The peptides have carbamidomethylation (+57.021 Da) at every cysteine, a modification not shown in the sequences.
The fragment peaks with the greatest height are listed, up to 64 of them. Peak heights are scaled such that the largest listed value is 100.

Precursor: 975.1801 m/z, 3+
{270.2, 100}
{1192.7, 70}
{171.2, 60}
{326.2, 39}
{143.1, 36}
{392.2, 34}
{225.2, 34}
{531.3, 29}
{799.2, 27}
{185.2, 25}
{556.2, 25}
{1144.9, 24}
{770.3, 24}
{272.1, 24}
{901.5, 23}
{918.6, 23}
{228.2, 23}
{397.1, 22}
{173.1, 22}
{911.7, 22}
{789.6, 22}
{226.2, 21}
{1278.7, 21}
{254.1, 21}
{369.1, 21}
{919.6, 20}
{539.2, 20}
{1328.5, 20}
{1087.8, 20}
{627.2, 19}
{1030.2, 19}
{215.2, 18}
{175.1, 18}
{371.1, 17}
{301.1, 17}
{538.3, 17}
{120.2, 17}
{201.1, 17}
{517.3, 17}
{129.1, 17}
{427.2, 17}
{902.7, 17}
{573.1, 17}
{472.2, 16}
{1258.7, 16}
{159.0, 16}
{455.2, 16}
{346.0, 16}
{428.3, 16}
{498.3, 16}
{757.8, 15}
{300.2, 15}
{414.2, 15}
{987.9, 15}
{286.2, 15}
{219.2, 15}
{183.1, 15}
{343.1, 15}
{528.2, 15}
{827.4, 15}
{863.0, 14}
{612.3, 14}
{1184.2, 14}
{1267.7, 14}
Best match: GLVVGDPLDETVDVSAVINEGEAIRVEK
How sure: 90%
Modified residues: none | Molecular formula: C126H211N33O46 | Theoretical neutral mass: 2922.5186 Da | Precursor mass error: -0.0 ppm | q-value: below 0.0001 | Taxon: Mycolicibacterium smegmatis | Order not fixed by the main ion series: G1-L2, G5-V14, S15-E20, G21-I24, R25-K28
Marked peaks: y1-H2O = 129.1, a2 = 143.1, b2 = 171.2, b3 = 270.2, b4 = 369.1, y4 = 531.3, y14(2+) = 757.8, y7-NH3 = 827.4, y8 = 901.5, y8+i = 902.7

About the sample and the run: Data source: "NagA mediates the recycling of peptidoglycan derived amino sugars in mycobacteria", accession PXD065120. The sample originates from Mycolicibacterium smegmatis. Sample conditions: material: whole cells; medium: Middlebrook 7H9; time: mid-exponential phase (OD600 0.8); genotype: wild type. Digestion was done with trypsin. Tandem mass spectra were obtained on Orbitrap Fusion. The fragment scans are low resolution (about ±0.5 m/z).